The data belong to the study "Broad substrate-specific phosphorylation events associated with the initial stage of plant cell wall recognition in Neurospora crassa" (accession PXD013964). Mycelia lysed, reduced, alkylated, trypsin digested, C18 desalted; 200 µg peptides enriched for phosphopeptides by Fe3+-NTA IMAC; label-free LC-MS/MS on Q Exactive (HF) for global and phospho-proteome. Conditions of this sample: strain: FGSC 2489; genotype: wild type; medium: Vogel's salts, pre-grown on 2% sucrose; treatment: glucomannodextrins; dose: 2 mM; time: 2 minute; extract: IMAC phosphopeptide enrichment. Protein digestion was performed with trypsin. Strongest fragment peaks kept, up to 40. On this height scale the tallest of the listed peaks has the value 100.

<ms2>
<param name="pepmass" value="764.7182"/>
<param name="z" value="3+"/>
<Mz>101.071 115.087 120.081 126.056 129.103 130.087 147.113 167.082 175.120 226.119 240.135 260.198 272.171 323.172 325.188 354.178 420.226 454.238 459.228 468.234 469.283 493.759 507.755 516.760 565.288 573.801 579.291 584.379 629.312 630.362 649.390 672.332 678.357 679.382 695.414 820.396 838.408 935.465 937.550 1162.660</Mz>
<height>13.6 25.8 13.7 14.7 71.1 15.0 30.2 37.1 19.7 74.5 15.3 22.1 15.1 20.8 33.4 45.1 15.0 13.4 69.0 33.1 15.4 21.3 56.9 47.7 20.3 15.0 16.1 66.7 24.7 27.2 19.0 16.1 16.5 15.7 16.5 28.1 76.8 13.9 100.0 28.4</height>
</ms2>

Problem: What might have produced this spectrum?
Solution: EKEREPS[Phospho]PPPQPQQPQVIK
Certainty: 0.99

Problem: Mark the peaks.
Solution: Q immonium 101.071 | y1-H2O 129.103 | y1-NH3 130.087 | y1 147.113 | int. PQ 226.119 | b2-H2O 240.135 | y2 260.198 | int. PPQ 323.172 | int. PQV 325.188 | int. QPQ 354.178 | int. PPPQ 420.226 | b8-H3PO4 2+ 468.234 | y8 2+ 469.283 | b9-H3PO4 2+ 516.760 | b10-H3PO4 2+ 565.288 | int. PQPQQ 579.291 | y5 584.379 | b11-H3PO4 2+ 629.312 | y11 2+ 630.362 | b5 672.332 | int. PQQPQV 678.357 | y6-NH3 695.414 | b7-H3PO4 838.408 | b8-H3PO4 935.465 | y8 937.550 | y10 1162.660

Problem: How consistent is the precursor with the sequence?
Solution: The theoretical value, m/z 764.7176, yields a relative error of +0.7 ppm.